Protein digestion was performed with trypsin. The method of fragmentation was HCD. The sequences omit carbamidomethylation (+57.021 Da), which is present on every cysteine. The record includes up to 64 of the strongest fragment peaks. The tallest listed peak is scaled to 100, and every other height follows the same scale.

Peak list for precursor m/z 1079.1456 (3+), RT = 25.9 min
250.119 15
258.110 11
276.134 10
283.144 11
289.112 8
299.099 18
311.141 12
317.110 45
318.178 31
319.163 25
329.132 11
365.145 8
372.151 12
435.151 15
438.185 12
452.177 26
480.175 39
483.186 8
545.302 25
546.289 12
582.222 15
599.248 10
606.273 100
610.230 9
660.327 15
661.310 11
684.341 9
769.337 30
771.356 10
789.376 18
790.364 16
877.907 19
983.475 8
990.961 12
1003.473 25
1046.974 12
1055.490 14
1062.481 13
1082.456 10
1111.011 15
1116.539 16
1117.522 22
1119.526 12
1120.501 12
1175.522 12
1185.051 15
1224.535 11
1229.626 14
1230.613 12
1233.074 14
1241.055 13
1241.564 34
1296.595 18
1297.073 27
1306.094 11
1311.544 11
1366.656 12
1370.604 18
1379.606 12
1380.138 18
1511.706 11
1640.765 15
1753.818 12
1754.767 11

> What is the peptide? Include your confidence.
DSNYFQNEQENINESGHINNVEDNINGK (99%)

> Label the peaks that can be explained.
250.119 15 n/a
258.110 11 n/a
276.134 10 n/a
283.144 11 n/a
289.112 8 a3+
299.099 18 b3-H2O+
311.141 12 n/a
317.110 45 b3+
318.178 31 y3+
319.163 25 n/a
329.132 11 n/a
365.145 8 internal SNY
372.151 12 internal QNE
435.151 15 n/a
438.185 12 n/a
452.177 26 a4+
480.175 39 b4+
483.186 8 n/a
545.302 25 y5+
546.289 12 n/a
582.222 15 n/a
599.248 10 n/a
606.273 100 n/a
610.230 9 n/a
660.327 15 y6+
661.310 11 n/a
684.341 9 n/a
769.337 30 n/a
771.356 10 y7-H2O+
789.376 18 y7+
790.364 16 n/a
877.907 19 n/a
983.475 8 n/a
990.961 12 y18++
1003.473 25 n/a
1046.974 12 y19-NH3++
1055.490 14 y19++
1062.481 13 n/a
1082.456 10 n/a
1111.011 15 y20-NH3++
1116.539 16 y10+
1117.522 22 n/a
1119.526 12 y20++
1120.501 12 n/a
1175.522 12 y21-NH3++
1185.051 15 n/a
1224.535 11 n/a
1229.626 14 y11+
1230.613 12 n/a
1233.074 14 n/a
1241.055 13 y22++
1241.564 34 y22++ iso1
1296.595 18 y23-NH3++
1297.073 27 n/a
1306.094 11 n/a
1311.544 11 n/a
1366.656 12 y12+
1370.604 18 n/a
1379.606 12 n/a
1380.138 18 n/a
1511.706 11 n/a
1640.765 15 n/a
1753.818 12 y16+
1754.767 11 n/a

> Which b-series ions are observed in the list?
b3 and b4.

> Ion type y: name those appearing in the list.
y3, y5, y6, y7, y10, y11, y12, y16, y18, y19, y20 and y22.

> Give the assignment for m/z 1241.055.
The peak at m/z 1241.055 is assigned to y22++, which represents the last 22 residues (NEQENINESGHINNVEDNINGK), charge 2+.

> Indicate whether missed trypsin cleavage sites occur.
No.